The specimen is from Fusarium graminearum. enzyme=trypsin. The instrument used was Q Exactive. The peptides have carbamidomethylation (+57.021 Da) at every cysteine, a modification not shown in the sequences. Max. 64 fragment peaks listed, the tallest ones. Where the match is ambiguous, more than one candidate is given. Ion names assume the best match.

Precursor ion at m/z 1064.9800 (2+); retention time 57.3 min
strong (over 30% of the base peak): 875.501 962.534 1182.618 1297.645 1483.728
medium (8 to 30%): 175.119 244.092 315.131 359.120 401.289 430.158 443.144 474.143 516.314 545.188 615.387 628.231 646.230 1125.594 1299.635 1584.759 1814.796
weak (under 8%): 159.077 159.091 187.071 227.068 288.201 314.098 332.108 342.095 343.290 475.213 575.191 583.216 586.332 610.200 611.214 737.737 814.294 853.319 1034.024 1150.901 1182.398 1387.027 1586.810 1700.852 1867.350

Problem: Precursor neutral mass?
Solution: Take the m/z, subtract 1.00728, multiply what remains by 2, and you get 2127.945 Da.

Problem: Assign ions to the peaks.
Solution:
175.119 y1
288.201 y2
401.289 y3
516.314 y4
615.387 y5
875.501 y7
962.534 y8
1125.594 y9
1182.618 y10
1297.645 y11
1483.728 y12
1584.759 y13
187.071 b2
315.131 b3
430.158 b4
545.188 b5
646.230 b6
814.294 b7-H2O
159.077 a2
244.092 int. DQ
314.098 int. DDT-H2O
332.108 int. DDT
359.120 int. DQD
159.091 imm. W

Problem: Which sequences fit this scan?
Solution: ADQDDTWDGYSPYVDILR (99%)

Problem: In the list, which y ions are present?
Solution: y1, y2, y3, y4, y5, y7, y8, y9, y10, y11, y12 and y13.

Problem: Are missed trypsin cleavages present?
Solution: There are none.

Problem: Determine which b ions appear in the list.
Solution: b2, b3, b4, b5 and b6.